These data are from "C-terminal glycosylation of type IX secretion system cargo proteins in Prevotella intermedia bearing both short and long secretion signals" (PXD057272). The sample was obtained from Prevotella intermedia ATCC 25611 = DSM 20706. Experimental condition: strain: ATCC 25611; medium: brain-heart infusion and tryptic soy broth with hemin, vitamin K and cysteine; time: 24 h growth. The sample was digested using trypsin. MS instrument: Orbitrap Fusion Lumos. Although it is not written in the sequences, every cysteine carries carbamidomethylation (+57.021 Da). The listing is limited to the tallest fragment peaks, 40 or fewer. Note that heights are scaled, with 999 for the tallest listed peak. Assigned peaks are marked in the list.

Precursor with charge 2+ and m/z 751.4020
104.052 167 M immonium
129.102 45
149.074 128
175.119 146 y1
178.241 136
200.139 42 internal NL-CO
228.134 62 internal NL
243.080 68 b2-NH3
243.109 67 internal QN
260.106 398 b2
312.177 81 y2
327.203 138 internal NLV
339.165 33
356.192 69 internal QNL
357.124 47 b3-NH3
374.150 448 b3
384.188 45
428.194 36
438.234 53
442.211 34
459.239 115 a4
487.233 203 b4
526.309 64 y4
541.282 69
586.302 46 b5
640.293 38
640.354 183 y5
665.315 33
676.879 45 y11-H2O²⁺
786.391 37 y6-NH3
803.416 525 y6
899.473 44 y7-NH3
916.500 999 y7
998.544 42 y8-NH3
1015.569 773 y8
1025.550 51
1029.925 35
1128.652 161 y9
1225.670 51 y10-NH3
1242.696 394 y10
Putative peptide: MQNLVIYNTLHR
Match confidence: firm, 99%
Modifications: none | Elemental formula: C66H108N20O18S | Theoretical neutral mass: 1500.7871 Da | Error: +1.6 ppm | Organism: Prevotella intermedia | Measured neutral mass: 1500.789 Da | Order not fixed by the main ion series: M1-Q2, T9-L10